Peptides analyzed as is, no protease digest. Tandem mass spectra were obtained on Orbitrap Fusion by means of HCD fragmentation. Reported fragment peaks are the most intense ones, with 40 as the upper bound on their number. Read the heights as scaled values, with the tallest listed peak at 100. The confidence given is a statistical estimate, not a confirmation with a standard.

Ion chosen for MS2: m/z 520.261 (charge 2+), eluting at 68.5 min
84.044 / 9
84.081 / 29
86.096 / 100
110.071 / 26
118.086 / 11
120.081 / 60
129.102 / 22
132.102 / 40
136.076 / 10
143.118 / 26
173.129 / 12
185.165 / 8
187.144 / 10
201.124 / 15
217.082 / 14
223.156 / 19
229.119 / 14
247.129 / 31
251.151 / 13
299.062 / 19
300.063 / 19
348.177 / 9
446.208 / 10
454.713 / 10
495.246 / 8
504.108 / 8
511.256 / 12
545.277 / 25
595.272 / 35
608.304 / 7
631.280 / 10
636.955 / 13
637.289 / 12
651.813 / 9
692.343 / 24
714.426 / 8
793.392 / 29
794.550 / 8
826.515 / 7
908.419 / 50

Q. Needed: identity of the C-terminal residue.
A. Leucine or isoleucine [L/I].

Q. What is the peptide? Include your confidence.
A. KMGEVFTDL
Confidence: confident
Next best: nothing close

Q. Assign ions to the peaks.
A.
86.096,L/I immonium
120.081,F immonium
908.419,b8
132.102,y1
247.129,y2
84.081,K-NH3 immonium
793.392,b7
545.277,b5
692.343,b6
229.119,y2-H2O
217.082,int TD
511.256,parent-H2O^2
446.208,b4
454.713,b8^2
348.177,y3
84.044,E-H2O immonium
495.246,y4

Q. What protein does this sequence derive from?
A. Guided entry of tail-anchored proteins factor CAMLG (CAMLG, P49069), residues 266 to 274.